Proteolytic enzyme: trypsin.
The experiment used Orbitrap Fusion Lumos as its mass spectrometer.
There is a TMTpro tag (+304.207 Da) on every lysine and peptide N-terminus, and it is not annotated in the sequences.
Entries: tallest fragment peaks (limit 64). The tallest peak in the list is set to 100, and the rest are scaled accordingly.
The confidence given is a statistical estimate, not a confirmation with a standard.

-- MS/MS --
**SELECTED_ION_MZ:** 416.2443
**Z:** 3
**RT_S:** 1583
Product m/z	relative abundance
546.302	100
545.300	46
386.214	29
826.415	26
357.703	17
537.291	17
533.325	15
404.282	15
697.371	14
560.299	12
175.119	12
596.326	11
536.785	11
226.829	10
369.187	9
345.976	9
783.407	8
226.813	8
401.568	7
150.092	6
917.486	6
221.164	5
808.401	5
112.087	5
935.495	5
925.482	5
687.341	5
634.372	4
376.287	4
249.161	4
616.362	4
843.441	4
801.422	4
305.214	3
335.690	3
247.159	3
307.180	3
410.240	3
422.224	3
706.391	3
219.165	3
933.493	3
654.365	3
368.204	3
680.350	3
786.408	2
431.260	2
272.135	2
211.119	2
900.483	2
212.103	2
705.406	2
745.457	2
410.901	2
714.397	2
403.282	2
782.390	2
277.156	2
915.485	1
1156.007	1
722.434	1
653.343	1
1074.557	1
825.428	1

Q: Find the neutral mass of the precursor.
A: (m/z − 1.00728) × 3 = 1245.711 Da.

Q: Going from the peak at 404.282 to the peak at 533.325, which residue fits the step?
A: The match is glutamine (Q) with deamidation: gap 129.043, residue mass 129.043.

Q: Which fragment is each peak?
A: 175.119 y1 +R | 386.214 y3 +PN | 307.180 y5^2+ +AR | 714.397 y6 +T | 357.703 y6^2+ | 843.441 y7 +Q[+0.9840] | 422.224 y7^2+ | 404.282 b1 +V | 533.325 b2 +Q[+0.9840] | 634.372 b3 +T | 705.406 b4 +A | 431.260 b5^2+ +R | 272.135 y2-NH3 | 368.204 y3-H2O | 369.187 y3-NH3 | 596.326 y5-NH3 | 697.371 y6-NH3 | 825.428 y7-H2O | 826.415 y7-NH3 | 616.362 b3-H2O | 376.287 a1 | 410.240 precursor-H2O^3+ | 112.087 immonium R-NH3 | 305.214 tag ion

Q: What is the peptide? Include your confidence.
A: VQ[+0.9840]TARPNR
Assignment confidence: 99%

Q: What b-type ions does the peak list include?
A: b1, b2, b3, b4 and b5.